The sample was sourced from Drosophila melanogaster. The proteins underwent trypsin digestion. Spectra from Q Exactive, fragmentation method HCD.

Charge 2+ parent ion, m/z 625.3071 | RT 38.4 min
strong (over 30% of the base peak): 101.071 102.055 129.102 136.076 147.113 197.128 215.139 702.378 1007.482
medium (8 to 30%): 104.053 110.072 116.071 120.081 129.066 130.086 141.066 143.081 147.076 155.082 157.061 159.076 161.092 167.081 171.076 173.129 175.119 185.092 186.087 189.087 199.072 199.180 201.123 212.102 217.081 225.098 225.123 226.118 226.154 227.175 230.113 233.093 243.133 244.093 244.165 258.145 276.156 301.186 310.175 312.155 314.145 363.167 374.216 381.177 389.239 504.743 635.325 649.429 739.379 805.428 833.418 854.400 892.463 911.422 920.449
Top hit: ELSSMGQQLEK
Certainty: 0.99
Runners-up: -
Modified residues: none
Elemental formula: C51H88N14O20S
Theoretical neutral mass: 1248.6020 Da
Precursor mass error: -1.9 ppm
Explained intensity: 43%
Backbone bonds with an ion: 7 of 10
Order taken from the database: E1-L2, G6-Q8
Fragment assignments: Imm-Q at 101.07 | a1 at 102.06 | Imm-M at 104.05 | y1-18 at 129.10 | y1-17 at 130.09 | y1 at 147.11 | a2 at 215.14 | b2-18 at 225.12 | b2 at 243.13 | y2-18 at 258.15 | y2 at 276.16 | b3-18 at 312.16 | int(GQQ) at 314.15 | y3 at 389.24 | y6 at 702.38 | y7 at 833.42 | y8 at 920.45 | y9 at 1007.48